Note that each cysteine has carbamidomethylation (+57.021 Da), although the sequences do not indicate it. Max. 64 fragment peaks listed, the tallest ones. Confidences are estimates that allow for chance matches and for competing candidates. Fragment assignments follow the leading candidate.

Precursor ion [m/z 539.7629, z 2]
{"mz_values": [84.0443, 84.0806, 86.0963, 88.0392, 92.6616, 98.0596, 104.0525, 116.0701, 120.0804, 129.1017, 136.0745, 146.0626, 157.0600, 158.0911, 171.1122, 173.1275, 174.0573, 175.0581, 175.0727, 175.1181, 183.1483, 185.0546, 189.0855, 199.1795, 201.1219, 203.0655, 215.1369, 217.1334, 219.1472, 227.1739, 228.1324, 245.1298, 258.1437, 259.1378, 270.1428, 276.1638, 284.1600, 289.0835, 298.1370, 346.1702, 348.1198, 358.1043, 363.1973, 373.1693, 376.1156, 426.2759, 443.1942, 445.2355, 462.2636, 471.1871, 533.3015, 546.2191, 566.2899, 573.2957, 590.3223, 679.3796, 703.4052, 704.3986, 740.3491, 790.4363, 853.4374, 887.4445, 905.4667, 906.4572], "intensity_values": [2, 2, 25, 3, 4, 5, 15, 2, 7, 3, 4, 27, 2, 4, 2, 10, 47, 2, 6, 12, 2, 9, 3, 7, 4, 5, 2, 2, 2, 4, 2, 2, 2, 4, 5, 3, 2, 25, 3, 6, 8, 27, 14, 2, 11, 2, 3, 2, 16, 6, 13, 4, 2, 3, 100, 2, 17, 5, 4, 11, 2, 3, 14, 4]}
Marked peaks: 175.12: y1, 276.16: y2, 363.20: y3, 462.26: y4, 533.30: y5, 590.32: y6, 703.41: y7, 790.44: y8, 905.47: y9, 174.06: b1, 289.08: b2, 376.12: b3, 546.22: b5, 158.09: y1-NH3, 259.14: y2-NH3, 346.17: y3-NH3, 445.24: y4-NH3, 573.30: y6-NH3, 358.10: b3-H2O, 471.19: b4-H2O, 146.06: a1, 348.12: a3, 171.11: int. LG, 173.13: int. SL-CO, 185.05: int. DS-H2O, 189.09: int. ST, 201.12: int. SL, 203.07: int. DS, 228.13: int. GAV, 258.14: int. SLG, 373.17: int. DSLG, 86.10: imm. L/I, 88.04: imm. D, 104.05: imm. M
Call: [Acetyl]-MDSLGAVSTR 0.99
PTMs: acetylation on the N-terminus
Chemical formula: C43H75N13O17S
Calculated monoisotopic mass: 1077.5125 Da
Protein match: Serpin B13 (SERPINB13, Q9UIV8)
Residues whose order the peaks leave open: none

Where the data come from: Source organism: Homo sapiens. Sample details: material: saliva. Proteolytic enzyme: trypsin. The mass spectrometer used was Q Exactive, with HCD as the fragmentation method.